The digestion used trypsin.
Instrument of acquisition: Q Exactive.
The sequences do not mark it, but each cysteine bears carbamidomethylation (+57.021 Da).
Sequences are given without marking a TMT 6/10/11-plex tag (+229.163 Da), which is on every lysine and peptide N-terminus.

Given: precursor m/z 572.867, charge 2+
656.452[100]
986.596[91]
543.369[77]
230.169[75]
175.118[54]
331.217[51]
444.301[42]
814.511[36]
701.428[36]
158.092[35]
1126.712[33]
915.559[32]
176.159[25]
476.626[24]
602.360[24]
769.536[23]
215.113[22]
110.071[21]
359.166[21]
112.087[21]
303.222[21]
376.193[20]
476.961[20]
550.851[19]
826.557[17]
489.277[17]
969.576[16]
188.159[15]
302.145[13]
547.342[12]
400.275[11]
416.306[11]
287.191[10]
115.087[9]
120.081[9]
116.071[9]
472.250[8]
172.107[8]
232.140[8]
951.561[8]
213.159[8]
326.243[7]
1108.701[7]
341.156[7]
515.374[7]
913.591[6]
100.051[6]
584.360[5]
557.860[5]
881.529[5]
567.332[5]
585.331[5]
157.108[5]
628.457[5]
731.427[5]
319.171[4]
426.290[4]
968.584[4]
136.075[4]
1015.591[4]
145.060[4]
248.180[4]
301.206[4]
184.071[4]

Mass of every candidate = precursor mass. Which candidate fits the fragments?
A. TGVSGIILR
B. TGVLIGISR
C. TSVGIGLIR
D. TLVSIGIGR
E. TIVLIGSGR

Final answer: E, TIVLIGSGR. Count the b and y ions that match: 3 for A, 3 for B, 3 for C, 9 for D and 15 for E.

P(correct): 99%
Assigned peaks: y1 at 175.118; y2 at 232.140; y3 at 319.171; y4 at 376.193; y5 at 489.277; y6 at 602.360; y7 at 701.428; y8 at 814.511; b1 at 331.217; b2 at 444.301; b3 at 543.369; b4 at 656.452; b5 at 769.536; b6 at 826.557; b7 at 913.591; y1-H2O at 157.108; y1-NH3 at 158.092; y2-NH3 at 215.113; y3-NH3 at 302.145; y4-NH3 at 359.166; y5-NH3 at 472.250; y6-NH3 at 585.331; b2-H2O at 426.290; a1 at 303.222; a2 at 416.306; a3 at 515.374; a4 at 628.457; GS internal at 145.060; IV internal at 213.159; IVL internal at 326.243; imm. R-NH3 at 112.087; tag ion at 230.169